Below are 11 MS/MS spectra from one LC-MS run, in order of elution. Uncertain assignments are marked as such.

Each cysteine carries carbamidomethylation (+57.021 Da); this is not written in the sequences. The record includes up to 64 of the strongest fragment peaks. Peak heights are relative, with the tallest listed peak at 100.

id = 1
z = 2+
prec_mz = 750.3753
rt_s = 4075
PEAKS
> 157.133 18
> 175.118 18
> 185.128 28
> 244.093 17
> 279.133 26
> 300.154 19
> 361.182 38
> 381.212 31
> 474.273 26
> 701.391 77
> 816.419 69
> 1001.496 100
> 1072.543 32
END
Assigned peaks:
175.12  y1 +R
361.18  y3 +GE
701.39  y7
816.42  y8 +N(+0.98)
1001.50  y10 +GQ
1072.54  y11 +A
185.13  b2 +IA
157.13  a2
244.09  int EN
300.15  int IGE
Hits:
* IAENAGQN(+0.98)GAVIGER (confident)
Cleavages seen: 7 of 14
Residues whose order the peaks leave open: I1-A2, E3-N4, G6-Q7, G9-I12, G13-E14

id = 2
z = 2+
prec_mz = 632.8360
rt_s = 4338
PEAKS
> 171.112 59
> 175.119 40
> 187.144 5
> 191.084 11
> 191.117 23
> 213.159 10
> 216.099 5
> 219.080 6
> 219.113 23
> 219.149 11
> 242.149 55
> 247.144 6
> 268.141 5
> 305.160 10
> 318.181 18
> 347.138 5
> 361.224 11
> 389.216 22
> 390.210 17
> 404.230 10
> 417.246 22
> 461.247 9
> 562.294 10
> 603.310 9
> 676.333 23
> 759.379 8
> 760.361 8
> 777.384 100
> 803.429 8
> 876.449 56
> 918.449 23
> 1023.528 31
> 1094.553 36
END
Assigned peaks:
175.12  y1 +R
390.21  y3 +SQ
461.25  y4 +A
562.29  y5 +T
676.33  y6 +N
777.38  y7 +T
876.45  y8 +V
1023.53  y9 +F
1094.55  y10 +A
171.11  b2 +AV
242.15  b3 +A
389.22  b4 +F
759.38  y7-H2O
760.36  y7-NH3
361.22  a4
191.12  int AF-CO
216.10  int TN
219.11  int AF
219.15  int FV-CO
247.14  int FV
318.18  int VAF
417.25  int VAFV
Hits:
* AVAFVTNTASQR (confident)
Cleavages seen: 9 of 11
Residues whose order the peaks leave open: A1-V2, S10-Q11

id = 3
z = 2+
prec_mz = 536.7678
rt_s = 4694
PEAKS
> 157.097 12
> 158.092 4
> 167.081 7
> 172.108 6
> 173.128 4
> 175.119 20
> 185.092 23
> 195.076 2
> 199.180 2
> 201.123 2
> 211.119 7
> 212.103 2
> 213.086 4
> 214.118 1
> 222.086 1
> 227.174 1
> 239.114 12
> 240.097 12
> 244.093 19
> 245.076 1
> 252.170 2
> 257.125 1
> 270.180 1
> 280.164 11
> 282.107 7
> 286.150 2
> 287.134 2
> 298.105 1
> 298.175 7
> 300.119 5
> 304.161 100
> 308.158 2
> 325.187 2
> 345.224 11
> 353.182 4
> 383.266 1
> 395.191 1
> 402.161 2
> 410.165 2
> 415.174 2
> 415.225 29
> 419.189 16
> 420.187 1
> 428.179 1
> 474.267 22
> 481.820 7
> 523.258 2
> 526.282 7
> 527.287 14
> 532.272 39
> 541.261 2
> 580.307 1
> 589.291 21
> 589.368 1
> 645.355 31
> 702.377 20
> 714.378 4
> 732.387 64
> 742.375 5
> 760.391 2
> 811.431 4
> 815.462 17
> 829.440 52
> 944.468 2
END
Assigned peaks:
175.12  y1 +R
304.16  y2 +E
419.19  y3 +D
532.27  y4 +L
645.36  y5 +I
732.39  y6 +S
829.44  y7 +P
415.23  y7^2
944.47  y8 +D
244.09  b3 +AGD
428.18  b5 +PS
541.26  b6 +I
158.09  y1-NH3
286.15  y2-H2O
287.13  y2-NH3
402.16  y3-NH3
714.38  y6-H2O
811.43  y7-H2O
410.17  b5-H2O
157.10  int PS-CO
167.08  int PS-H2O
173.13  int SI-CO
185.09  int PS
199.18  int IL-CO
201.12  int SI
213.09  int DP
227.17  int IL
245.08  int DE
280.16  int PSI-H2O
282.11  int DPS-H2O
298.18  int PSI
300.12  int DPS
Hits:
* AGDPSILDER (confident)
Cleavages seen: 8 of 9
Residues whose order the peaks leave open: A1-G2

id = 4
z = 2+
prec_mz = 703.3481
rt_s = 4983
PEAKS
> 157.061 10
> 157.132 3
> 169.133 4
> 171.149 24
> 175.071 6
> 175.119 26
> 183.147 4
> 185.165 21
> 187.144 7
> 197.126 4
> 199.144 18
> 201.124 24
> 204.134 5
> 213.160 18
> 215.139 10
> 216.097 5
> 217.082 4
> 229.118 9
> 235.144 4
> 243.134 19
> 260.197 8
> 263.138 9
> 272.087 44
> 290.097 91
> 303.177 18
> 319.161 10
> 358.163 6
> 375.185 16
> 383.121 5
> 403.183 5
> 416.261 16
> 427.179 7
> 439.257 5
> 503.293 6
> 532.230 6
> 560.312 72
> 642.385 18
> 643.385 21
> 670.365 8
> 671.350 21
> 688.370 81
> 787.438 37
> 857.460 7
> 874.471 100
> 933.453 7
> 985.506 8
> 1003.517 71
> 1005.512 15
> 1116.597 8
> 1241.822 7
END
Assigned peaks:
175.12  y1 +R
303.18  y2 +Q
416.26  y3 +I
503.29  y4 +S
560.31  y5 +G
688.37  y6 +Q
787.44  y7 +V
874.47  y8 +S
1003.52  y9 +E
1116.60  y10 +L
175.07  b2 +SS
290.10  b3 +D
403.18  b4 +L
532.23  b5 +E
670.37  y6-H2O
671.35  y6-NH3
985.51  y9-H2O
157.06  b2-H2O
272.09  b3-H2O
375.19  a4
201.12  int SI
215.14  int LE-CO
217.08  int ES
229.12  int DL
243.13  int LE
358.16  int DLE
Hits:
* SSDLESVQGSIQR (tentative)
* SSDLESVQGSLQR (tentative)

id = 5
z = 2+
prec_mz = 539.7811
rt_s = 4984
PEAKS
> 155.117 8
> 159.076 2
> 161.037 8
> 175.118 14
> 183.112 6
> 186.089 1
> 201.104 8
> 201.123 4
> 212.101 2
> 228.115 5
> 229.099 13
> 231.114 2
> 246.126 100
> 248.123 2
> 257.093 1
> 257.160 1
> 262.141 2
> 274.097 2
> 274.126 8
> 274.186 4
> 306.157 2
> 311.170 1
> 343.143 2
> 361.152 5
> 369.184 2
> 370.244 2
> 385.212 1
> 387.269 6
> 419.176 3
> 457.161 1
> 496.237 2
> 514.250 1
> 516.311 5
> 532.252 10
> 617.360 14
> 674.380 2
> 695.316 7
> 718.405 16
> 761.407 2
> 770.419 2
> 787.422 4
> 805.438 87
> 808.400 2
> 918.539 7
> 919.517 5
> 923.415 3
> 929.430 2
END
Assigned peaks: no assignments
Hits: no confident match

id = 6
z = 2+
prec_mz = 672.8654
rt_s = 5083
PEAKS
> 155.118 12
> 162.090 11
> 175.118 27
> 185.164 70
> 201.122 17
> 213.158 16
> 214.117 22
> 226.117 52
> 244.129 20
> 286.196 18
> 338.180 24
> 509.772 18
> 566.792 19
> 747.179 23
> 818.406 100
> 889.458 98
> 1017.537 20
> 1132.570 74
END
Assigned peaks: no assignments
Hits: no confident match

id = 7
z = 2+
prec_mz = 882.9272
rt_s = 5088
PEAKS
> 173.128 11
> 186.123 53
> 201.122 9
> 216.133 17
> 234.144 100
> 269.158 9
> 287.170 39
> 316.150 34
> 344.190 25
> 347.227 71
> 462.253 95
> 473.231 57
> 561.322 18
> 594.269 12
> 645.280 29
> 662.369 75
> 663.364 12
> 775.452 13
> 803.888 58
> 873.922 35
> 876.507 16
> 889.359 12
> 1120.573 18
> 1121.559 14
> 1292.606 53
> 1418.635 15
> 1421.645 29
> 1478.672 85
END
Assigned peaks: no assignments
Hits: not identified

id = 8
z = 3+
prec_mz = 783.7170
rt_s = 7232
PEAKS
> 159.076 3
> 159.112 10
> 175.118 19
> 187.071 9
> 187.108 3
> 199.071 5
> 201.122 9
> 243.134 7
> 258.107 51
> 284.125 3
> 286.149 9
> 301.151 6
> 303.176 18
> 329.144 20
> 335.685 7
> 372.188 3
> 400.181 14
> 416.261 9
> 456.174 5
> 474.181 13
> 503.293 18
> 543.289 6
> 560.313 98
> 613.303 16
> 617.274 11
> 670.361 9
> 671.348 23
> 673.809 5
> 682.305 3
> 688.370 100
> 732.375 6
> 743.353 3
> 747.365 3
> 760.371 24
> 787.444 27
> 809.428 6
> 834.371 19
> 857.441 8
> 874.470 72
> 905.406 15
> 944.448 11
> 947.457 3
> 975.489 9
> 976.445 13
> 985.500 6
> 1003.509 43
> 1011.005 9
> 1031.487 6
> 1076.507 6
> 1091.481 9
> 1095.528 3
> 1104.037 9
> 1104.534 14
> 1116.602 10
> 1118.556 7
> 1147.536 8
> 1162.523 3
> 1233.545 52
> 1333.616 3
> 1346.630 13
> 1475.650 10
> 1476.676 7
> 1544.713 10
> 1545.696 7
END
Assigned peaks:
175.12  y1 +R
303.18  y2 +Q
416.26  y3 +I
503.29  y4 +S
560.31  y5 +G
688.37  y6 +Q
787.44  y7 +V
874.47  y8 +S
1003.51  y9 +E
1116.60  y10 +L
975.49  y18^2
1011.01  y19^2 +A
1104.04  y21^2 +DA
258.11  b3 +AAD
329.14  b4 +A
400.18  b5 +A
613.30  b7 +GR
760.37  b8 +F
944.45  b10 +PS
1031.49  b11 +S
1233.55  b13 +SD
617.27  b13^2
1346.63  b14 +L
673.81  b14^2
286.15  y2-NH3
543.29  y5-NH3
670.36  y6-H2O
671.35  y6-NH3
335.69  y6-H2O^2
985.50  y9-H2O
1095.53  y21-NH3^2
743.35  b8-NH3
1545.70  b16-NH3
301.15  a4
372.19  a5
732.38  a8
159.08  int AD-CO
159.11  int SV-CO
187.07  int AD
187.11  int SV
201.12  int SI
243.13  int LE
474.18  int PSSSD
1104.53  y21^2 13C
Hits:
* AADAAGRFPSSSDLESVQGSIQR (confident)
Cleavages seen: 18 of 22
Residues whose order the peaks leave open: G6-R7, P9-S10, S12-D13

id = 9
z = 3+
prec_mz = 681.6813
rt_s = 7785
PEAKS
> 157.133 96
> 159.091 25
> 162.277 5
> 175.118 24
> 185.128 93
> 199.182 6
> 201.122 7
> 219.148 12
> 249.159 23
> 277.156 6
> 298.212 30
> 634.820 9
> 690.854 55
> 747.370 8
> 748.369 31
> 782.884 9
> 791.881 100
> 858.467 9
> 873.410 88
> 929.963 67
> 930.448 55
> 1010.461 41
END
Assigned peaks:
175.12  y1 +R
690.85  y12^2
748.37  y13^2 +D
791.88  y14^2 +S
873.41  y15^2 +Y
929.96  y16^2 +L
185.13  b2 +AL
298.21  b3 +L
782.88  y14-H2O^2
157.13  a2
249.16  int LY-CO
277.16  int LY
Hits:
* ALLYSDITR(+14.02)PGGNMYTTR (doubtful)

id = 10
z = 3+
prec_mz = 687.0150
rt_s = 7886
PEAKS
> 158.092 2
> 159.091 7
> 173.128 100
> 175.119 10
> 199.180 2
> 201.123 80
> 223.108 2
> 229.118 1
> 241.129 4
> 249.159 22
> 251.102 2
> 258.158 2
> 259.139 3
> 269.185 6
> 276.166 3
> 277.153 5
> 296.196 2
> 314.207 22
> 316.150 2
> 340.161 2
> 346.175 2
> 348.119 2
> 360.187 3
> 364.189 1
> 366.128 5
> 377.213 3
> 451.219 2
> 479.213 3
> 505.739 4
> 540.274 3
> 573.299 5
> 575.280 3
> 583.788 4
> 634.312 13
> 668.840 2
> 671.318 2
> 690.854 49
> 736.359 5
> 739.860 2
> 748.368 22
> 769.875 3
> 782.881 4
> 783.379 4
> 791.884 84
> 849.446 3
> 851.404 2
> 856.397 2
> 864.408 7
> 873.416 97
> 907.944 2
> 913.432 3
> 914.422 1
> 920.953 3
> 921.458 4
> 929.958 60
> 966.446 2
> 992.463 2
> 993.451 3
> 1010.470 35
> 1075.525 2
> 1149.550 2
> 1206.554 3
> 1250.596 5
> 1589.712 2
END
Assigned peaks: no assignments
Hits: unknown

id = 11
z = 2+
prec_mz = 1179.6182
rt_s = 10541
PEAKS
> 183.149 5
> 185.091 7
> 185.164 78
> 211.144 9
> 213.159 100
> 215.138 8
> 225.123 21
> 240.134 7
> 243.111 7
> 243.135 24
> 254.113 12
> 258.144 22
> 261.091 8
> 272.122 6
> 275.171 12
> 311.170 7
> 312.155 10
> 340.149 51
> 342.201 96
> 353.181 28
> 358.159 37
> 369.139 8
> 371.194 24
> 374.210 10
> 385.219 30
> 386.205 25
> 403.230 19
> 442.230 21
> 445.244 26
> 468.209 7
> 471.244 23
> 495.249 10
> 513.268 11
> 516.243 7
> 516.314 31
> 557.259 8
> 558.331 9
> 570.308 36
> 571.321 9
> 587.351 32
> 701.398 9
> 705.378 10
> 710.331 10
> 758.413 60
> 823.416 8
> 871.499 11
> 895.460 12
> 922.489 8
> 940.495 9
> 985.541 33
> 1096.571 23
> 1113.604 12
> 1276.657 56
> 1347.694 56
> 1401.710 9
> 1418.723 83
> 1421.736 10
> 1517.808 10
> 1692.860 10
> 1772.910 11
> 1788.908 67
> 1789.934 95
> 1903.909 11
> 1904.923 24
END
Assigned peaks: no assignments
Hits: not identified

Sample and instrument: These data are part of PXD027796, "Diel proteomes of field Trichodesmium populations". Recorded for this sample: organism: Trichodesmium; material: colonies of mixed morphology; setting: open ocean surface, subtropical Atlantic; extract: SDS protein extract, tryptic digest. Cleaved with trypsin. Measured on Q Exactive HF.